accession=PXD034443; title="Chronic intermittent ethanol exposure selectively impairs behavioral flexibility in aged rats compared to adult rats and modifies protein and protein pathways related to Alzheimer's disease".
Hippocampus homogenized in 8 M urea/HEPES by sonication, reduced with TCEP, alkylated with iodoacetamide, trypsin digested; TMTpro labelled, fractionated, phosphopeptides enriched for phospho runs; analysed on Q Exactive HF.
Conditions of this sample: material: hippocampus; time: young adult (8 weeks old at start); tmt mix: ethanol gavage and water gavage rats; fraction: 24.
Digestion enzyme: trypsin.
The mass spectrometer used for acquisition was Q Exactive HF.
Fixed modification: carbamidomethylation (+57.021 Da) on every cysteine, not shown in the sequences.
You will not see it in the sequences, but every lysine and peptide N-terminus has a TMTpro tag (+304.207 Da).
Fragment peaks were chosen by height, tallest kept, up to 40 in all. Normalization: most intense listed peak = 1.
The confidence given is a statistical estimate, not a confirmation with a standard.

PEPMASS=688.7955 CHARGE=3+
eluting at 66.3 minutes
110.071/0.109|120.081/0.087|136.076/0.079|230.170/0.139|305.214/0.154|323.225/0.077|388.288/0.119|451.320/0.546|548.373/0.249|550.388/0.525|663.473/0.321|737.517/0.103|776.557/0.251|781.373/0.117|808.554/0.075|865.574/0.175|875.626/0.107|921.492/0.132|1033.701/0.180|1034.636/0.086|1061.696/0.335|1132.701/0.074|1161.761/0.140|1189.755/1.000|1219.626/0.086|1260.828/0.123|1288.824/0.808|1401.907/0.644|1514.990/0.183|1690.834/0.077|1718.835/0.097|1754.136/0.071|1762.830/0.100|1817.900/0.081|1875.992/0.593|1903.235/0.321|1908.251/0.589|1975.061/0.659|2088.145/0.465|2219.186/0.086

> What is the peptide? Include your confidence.
KAGPVQVLIVK (confidence 99%)

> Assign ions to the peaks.
  451.32 y1
  550.39 y2
  663.47 y3
  776.56 y4
  875.63 y5
  737.52 b1
  808.55 b2
  865.57 b3
  1061.70 b5
  1189.76 b6
  1288.82 b7
  1401.91 b8
  1514.99 b9
  1033.70 a5
  1161.76 a6
  1260.83 a7
  305.21 cleaved tag

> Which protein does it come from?
Atlastin-1 (Atl1, Q6PST4), residues 31 to 41 (shared; other genes: 1).

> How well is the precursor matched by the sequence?
Calculation gives m/z 688.7957, hence an error of -0.3 ppm.

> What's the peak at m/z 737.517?
m/z 737.517 is labelled b1, which refers to the first residue (K), charge 1+.